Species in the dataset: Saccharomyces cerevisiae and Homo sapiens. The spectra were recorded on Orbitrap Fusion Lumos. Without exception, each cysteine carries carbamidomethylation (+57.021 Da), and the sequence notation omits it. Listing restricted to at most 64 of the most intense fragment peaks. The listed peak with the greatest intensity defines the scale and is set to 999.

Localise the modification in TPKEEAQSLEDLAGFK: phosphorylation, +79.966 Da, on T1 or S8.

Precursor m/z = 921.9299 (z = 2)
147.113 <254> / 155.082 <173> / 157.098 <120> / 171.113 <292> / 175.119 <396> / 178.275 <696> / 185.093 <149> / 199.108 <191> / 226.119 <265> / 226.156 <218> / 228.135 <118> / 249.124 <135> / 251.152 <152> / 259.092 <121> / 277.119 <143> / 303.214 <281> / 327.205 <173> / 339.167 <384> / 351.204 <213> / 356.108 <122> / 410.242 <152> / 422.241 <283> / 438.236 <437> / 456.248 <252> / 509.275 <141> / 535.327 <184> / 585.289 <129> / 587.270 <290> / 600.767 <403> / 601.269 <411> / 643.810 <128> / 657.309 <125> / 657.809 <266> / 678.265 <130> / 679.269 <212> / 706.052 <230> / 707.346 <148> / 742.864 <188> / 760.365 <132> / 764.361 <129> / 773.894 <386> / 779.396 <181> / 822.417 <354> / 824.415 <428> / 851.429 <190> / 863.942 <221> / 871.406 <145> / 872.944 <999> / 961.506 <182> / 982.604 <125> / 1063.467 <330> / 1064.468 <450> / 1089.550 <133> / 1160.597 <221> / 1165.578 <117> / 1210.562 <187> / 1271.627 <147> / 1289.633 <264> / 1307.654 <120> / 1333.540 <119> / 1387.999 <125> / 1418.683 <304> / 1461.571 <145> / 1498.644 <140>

Fits S8, not T1: b2 at 199.108, b3 at 327.205 and b4 at 456.248. The peptide is TPKEEAQS[+79.9663]LEDLAGFK; the site is S8.

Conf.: secure, 99%
Fragment matches:
- 147.113: y1
- 351.204: y3
- 422.241: y4
- 535.327: y5
- 779.396: y7
- 871.406: y15²⁺
- 199.108: b2
- 327.205: b3
- 456.248: b4
- 585.289: b5
- 1064.468: b9
- 961.506: y9-H3PO4
- 1089.550: y10-H3PO4
- 1160.597: y11-H3PO4
- 1289.633: y12-H3PO4
- 1418.683: y13-H3PO4
- 1498.644: y13-H2O
- 773.894: y14-H3PO4²⁺
- 822.417: y15-H3PO4²⁺
- 438.236: b4-H2O
- 1210.562: b11-H3PO4
- 171.113: a2
- 872.944: prec-H3PO4²⁺
- 226.156: PK internal
- 259.092: EE internal